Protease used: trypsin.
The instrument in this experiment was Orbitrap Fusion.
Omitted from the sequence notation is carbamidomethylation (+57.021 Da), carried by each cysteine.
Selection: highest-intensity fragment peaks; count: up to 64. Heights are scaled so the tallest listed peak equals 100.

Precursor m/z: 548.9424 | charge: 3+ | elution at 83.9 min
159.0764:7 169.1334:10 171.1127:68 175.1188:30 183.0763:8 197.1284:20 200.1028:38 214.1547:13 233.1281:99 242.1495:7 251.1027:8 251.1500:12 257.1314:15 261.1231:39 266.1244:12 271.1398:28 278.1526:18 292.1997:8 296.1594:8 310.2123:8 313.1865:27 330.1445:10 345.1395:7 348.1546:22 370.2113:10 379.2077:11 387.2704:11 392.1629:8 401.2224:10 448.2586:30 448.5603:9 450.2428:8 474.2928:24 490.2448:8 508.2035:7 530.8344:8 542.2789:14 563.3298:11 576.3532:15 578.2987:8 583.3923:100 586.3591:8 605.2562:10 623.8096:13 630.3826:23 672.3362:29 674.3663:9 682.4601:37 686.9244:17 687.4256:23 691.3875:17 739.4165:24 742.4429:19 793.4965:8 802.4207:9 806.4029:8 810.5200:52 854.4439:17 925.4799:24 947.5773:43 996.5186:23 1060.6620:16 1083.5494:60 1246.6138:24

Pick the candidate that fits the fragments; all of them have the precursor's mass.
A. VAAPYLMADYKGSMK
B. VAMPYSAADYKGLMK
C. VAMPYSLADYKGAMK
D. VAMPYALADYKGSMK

Option B.

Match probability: 99%
Labelled peaks: y2 at 278.1526 | y4 at 448.2586 | y5 at 576.3532 | y6 at 739.4165 | y6(2+) at 370.2113 | y7 at 854.4439 | y8 at 925.4799 | y9 at 996.5186 | y10 at 1083.5494 | y10(2+) at 542.2789 | y11 at 1246.6138 | y11(2+) at 623.8096 | y12(2+) at 672.3362 | y12(3+) at 448.5603 | b2 at 171.1127 | y2-NH3 at 261.1231 | y9-NH3(2+) at 490.2448 | PYS-H2O internal at 330.1445 | SAAD internal at 345.1395 | PYS internal at 348.1546 | MPY internal at 392.1629 | PYSAAD internal at 605.2562
Further peaks fit a co-eluting peptide: AAQLAQLHQVPVLVR (3+, m/z 548.33): y1 at 175.1188 | b3 at 271.1398 | y3 at 387.2704 | y5 at 583.3923 | y6 at 682.4601 | y7 at 810.5200 | y8 at 947.5773 | y9 at 1060.6620